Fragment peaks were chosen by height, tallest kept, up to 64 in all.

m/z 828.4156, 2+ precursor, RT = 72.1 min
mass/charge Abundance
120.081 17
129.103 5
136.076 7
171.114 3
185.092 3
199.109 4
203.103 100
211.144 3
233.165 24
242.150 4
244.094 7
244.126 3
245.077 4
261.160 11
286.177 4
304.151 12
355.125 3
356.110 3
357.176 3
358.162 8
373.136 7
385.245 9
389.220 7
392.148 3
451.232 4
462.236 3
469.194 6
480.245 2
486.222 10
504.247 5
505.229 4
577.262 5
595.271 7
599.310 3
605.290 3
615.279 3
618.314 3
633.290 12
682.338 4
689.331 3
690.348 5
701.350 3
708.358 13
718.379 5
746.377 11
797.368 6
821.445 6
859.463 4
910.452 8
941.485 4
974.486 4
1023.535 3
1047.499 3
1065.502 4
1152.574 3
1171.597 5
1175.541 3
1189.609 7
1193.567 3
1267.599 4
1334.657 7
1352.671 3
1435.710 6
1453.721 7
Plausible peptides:
- FLQDEIIDKSYTPS (prob. 99%)
PTMs: none; Monoisotopic mass: 1654.8090 Da; Mass error: +4.6 ppm; Share of listed intensity explained: 76%; Bonds covered: 10 of 13; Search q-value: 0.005; Protein match: Sorting nexin-3 (SNX3, O60493); Location: 144-157; Species: Homo sapiens; Order not shown by the fragments: F1-L2, K9-S10, P13-S14
Assigned peaks: 203.103 (y2), 304.151 (y3), 682.338 (y6), 797.368 (y7), 910.452 (y8), 1023.535 (y9), 1152.574 (y10), 1267.599 (y11), 261.160 (b2), 389.220 (b3), 504.247 (b4), 633.290 (b5), 746.377 (b6), 859.463 (b7), 974.486 (b8), 1189.609 (b10), 1352.671 (b11), 1453.721 (b12), 185.092 (y2-H2O), 689.331 (y12-H2O++), 615.279 (b5-H2O), 1171.597 (b10-H2O), 1334.657 (b11-H2O), 1435.710 (b12-H2O), 233.165 (a2), 605.290 (a5), 718.379 (a6), 171.114 (internal TP-CO), 199.109 (internal TP), 242.150 (internal LQ), 244.094 (internal QD), 245.077 (internal DE), 355.125 (internal QDE-H2O), 357.176 (internal LQD), 358.162 (internal DEI), 373.136 (internal QDE), 480.245 (internal KSYT), 486.222 (internal LQDE), 120.081 (imm. F), 136.076 (imm. Y)

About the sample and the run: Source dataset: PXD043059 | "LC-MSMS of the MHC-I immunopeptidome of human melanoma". Sample: Homo sapiens. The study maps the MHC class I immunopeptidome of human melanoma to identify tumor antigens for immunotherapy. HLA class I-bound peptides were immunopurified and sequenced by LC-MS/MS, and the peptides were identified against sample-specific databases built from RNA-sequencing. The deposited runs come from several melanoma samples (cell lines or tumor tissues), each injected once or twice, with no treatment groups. Sample conditions: extract: MHC class I immunoprecipitated peptides. These peptides were analyzed without prior protease digestion. Spectra from orbitrap.